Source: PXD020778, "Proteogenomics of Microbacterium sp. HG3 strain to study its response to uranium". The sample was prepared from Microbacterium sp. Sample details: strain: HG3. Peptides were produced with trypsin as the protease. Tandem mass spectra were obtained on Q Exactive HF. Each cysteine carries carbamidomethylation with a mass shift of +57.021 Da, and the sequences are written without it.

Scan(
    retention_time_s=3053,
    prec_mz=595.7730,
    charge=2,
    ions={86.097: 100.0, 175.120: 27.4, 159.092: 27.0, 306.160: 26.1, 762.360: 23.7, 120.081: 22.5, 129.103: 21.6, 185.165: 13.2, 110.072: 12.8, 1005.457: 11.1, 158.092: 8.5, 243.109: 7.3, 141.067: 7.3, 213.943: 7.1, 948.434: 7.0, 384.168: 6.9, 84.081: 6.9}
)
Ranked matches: {"ANGWNLNDMR": "99%"}
Calculated monoisotopic mass: 1189.5298 Da; Error: +1.3 ppm; Intensity explained: 71%; Cleavages seen: 5 of 9; Precursor neutral mass: 1189.531 Da
Peak identities: 175.120 -> y1, 306.160 -> y2, 762.360 -> y6, 948.434 -> y7, 1005.457 -> y8, 243.109 -> b3, 158.092 -> a2, 86.097 -> imm(L/I), 159.092 -> imm(W)